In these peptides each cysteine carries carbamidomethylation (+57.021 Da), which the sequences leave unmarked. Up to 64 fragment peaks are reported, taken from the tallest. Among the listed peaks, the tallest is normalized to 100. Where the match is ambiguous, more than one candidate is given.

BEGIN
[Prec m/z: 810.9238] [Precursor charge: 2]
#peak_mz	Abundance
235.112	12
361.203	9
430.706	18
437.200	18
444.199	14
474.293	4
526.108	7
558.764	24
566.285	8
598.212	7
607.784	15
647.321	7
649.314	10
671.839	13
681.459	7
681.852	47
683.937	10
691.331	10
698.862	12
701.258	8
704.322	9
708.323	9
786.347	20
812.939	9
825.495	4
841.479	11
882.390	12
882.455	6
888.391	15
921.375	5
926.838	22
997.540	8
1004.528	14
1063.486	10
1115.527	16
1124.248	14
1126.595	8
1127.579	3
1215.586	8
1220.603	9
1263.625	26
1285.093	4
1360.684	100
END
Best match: FIPHEN(+0.98)GIHTIDVK
Match probability: 70%
Other contenders: anything else (30%)
Measured neutral mass: 1619.833 Da
Peaks accounted for:
361.203 y3+
474.293 y4+
825.495 y7+
997.540 y9+
1126.595 y10+
1263.625 y11+
1360.684 y12+
671.839 y12-H2O++

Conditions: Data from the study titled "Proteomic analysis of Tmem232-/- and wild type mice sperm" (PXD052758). The origin of the sample is Mus musculus. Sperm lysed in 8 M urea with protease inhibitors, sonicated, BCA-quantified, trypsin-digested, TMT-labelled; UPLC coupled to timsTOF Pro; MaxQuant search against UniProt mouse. The peptides result from digestion with trypsin. Instrument of acquisition: timsTOF Pro. Processing: isotope clusters collapsed and converted to charge 1; other peaks left as measured.